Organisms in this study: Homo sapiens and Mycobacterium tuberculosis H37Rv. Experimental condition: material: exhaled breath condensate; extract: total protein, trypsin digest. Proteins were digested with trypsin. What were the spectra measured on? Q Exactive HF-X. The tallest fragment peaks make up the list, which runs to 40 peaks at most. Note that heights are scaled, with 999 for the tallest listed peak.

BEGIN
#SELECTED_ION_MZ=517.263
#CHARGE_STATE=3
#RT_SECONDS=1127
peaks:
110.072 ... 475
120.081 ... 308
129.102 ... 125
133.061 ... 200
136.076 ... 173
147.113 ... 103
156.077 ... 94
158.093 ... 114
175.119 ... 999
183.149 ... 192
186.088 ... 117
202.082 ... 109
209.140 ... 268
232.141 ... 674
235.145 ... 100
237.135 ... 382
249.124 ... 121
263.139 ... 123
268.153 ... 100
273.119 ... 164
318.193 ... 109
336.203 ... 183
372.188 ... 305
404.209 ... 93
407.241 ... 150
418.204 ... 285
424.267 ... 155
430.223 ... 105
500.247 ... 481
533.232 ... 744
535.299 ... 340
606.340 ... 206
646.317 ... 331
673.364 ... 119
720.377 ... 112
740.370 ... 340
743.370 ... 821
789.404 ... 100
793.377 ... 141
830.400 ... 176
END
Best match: HVVAQANSPIDADGR, probability 99%
PTMs: none | Molecular formula: C64H104N22O23 | Monoisotopic mass: 1548.7645 Da | Intensity explained: 72% | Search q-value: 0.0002 | Organism: Mycobacterium tuberculosis | Residues whose order the peaks leave open: H1-V2, A12-D13
Peak annotations: {"y1": 175.119, "y2": 232.141, "y4": 418.204, "y5": 533.232, "y6": 646.317, "y7": 743.370, "y7²⁺": 372.188, "y8": 830.400, "b2": 237.135, "b3": 336.203, "b4": 407.241, "b5": 535.299, "b5²⁺": 268.153, "b6": 606.340, "b7": 720.377, "b8²⁺": 404.209, "y1-NH3": 158.093, "b3-H2O": 318.193, "b8-H2O": 789.404, "a2": 209.140, "internal-AN": 186.088, "internal-NS": 202.082, "internal-ANS": 273.119, "immonium H": 110.072}